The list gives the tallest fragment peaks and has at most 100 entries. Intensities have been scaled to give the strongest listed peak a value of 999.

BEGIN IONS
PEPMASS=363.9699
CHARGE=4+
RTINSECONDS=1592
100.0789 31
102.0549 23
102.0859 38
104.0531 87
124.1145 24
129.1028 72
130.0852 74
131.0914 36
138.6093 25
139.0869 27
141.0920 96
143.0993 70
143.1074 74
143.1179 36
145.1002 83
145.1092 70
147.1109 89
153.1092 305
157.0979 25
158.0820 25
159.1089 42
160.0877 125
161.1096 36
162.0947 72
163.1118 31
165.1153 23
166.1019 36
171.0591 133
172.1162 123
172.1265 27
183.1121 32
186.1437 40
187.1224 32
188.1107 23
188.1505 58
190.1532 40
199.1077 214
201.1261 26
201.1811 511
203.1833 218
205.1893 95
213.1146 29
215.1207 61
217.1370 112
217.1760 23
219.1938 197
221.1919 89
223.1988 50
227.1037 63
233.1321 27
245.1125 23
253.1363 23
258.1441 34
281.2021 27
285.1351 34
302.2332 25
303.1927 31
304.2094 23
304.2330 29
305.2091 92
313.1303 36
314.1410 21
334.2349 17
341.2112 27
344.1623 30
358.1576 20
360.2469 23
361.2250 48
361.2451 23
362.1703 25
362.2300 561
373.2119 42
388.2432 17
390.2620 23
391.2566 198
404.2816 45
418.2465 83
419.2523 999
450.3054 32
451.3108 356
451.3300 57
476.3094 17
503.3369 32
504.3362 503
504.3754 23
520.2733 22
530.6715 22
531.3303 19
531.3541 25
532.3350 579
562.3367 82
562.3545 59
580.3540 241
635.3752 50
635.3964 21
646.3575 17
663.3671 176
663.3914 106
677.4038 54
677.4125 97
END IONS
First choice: (+304.21)-GGIMLPEK(+304.21) [firm]
Calculated monoisotopic mass: 1451.8631 Da
Mass error: -8.7 ppm
Precursor neutral mass: 1451.850 Da
Stretches of unproven order: none
Matched peaks: 102.0549 is E immonium; 104.0531 is M immonium; 305.2091 is cleaved tag; 334.2349 is a1; 362.2300 is b1; 391.2566 is a2; 419.2523 is b2; 451.3108 is y1; 504.3362 is a3; 532.3350 is b3; 562.3545 is y2-H2O; 580.3540 is y2; 635.3752 is a4; 663.3671 is b4; 677.4125 is y3

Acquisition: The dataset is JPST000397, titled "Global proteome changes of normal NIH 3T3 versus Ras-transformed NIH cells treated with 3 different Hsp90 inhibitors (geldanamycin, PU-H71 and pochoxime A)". Biological source: Mus musculus. Experimental condition: material: cultured fibroblast cells; time: 24 h treatment; medium: DMEM with 10% fetal bovine serum; mixed in run: normal NIH-3T3 and Ras-transformed NIH-3T3 cells treated with vehicle (DMSO), geldanamycin, PU-H71 or pochoxime A. The protease used was trypsin. Spectra were acquired on TripleTOF 5600.